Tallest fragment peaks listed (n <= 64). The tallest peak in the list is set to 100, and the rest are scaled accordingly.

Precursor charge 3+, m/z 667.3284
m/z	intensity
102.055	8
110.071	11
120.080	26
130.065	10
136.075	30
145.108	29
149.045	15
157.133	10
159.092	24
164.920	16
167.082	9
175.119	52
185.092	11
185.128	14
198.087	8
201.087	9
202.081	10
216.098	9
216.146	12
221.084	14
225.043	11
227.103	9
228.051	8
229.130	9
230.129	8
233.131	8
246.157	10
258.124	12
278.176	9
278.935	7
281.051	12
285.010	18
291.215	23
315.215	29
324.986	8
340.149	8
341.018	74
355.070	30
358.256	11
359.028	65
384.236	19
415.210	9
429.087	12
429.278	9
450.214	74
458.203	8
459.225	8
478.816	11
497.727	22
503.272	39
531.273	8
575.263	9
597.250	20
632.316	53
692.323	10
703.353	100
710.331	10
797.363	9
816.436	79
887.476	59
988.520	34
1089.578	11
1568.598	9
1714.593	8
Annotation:
mz,ion
175.119,y1 +R
246.157,y2 +A
503.272,y4 +AW
632.316,y5 +E
703.353,y6 +A
816.436,y7 +I
887.476,y8 +A
988.520,y9 +T
1089.578,y10 +T
216.146,b1 +[iTRAQ4plex]-A
315.215,b2 +V
597.250,b4 +C[Trioxidation]M
710.331,b5 +L
797.363,b6 +S
229.130,y2-NH3
415.210,y3-NH3
692.323,b5-H2O
157.133,AI-CO internal
185.128,AI internal
198.087,NT-H2O internal
201.087,AE internal
202.081,SN internal
216.098,NT internal
230.129,AW-CO internal
258.124,AW internal
458.203,AEAW internal
102.055,imm(E)
159.092,imm(W)
145.108,whole tag
Potential peptides:
1. [iTRAQ4plex]-AVC[Trioxidation]MLSNTTAIAEAWAR (prob. 85%)
Chemical formula: C81[13C]3H138N23[15N]O28S2 | Error: +0.4 ppm | Share of listed intensity explained: 52% | Bonds covered: 14 of 16 | Measured neutral mass: 1998.963 Da

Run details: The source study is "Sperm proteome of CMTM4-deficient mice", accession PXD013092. This one is from Mus musculus. Recorded for this sample: material: sperm; itraq mix: Cmtm4 knockout and wild type. Digested with trypsin. Analysis was carried out on Q Exactive.